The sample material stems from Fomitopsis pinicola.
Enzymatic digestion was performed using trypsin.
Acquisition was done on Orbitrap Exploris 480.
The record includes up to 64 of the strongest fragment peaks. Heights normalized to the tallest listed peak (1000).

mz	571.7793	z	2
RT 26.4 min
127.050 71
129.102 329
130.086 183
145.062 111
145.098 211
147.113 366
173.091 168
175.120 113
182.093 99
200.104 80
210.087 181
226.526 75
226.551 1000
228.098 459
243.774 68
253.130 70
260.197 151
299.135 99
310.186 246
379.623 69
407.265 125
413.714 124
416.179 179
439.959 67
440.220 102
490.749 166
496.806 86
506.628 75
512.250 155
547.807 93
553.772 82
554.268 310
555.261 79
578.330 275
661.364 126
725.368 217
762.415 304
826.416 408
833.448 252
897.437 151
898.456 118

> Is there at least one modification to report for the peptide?
Yes, oxidation on M6.

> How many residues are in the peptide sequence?
11 amino acid residues.

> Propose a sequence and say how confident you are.
1) GSTATM[+15.9949]GNFLK, 99%

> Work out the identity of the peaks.
y1 +K at 147.113 | y2 +L at 260.197 | y3 +F at 407.265 | y5 +GN at 578.330 | y6 +M[+15.9949] at 725.368 | y7 +T at 826.416 | y7^2 at 413.714 | b2 +GS at 145.062 | y1-H2O at 129.102 | y1-NH3 at 130.086 | y6-CH4SO at 661.364 | y7-CH4SO at 762.415 | y8-CH4SO at 833.448 | y8-H2O^2 at 440.220 | y9-H2O^2 at 490.749 | b2-H2O at 127.050 | b3-H2O at 228.098 | b4-H2O at 299.135

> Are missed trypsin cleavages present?
Missed sites: 0.

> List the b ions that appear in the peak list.
b2.